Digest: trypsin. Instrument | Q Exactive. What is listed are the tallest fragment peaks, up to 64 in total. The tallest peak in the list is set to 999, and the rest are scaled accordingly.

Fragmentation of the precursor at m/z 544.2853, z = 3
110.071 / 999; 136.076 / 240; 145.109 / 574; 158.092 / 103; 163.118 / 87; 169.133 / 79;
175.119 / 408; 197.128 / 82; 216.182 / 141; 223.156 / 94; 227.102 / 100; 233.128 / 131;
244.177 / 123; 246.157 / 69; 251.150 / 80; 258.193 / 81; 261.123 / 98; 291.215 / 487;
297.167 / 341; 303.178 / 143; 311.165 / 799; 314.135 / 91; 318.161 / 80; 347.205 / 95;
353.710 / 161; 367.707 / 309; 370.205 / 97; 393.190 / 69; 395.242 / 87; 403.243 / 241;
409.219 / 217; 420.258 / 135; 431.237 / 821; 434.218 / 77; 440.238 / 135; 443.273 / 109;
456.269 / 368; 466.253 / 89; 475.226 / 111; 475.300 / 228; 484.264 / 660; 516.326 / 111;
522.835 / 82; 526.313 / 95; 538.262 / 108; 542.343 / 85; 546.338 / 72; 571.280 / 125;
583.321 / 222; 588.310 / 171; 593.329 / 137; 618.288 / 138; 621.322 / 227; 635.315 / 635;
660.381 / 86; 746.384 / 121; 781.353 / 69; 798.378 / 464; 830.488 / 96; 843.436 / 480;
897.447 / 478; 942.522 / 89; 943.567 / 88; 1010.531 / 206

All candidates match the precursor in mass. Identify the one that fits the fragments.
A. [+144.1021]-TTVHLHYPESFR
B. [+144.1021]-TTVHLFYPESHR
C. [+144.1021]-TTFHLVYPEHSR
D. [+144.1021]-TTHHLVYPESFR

D, [+144.1021]-TTHHLVYPESFR. How many b and y ions does each candidate match? 9 for A, 4 for B, 3 for C and 14 for D.

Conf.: almost certain
Peaks accounted for: 110.071 (imm(H)); 136.076 (imm(Y)); 145.109 (tag ion); 158.092 (y1-17); 175.119 (y1); 223.156 (HL-28 internal); 227.102 (PE internal); 246.157 (b1); 251.150 (HL internal); 261.123 (y4-17^2); 311.165 (b4^2); 314.135 (PES internal); 318.161 (y5^2); 347.205 (b2); 367.707 (b5^2); 409.219 (y3); 456.269 (a3); 466.253 (b3-18); 484.264 (b3); 538.262 (y4); 593.329 (a4); 618.288 (y5-17); 621.322 (b4); 635.315 (y5); 781.353 (y6-17); 798.378 (y6); 897.447 (y7); 1010.531 (y8)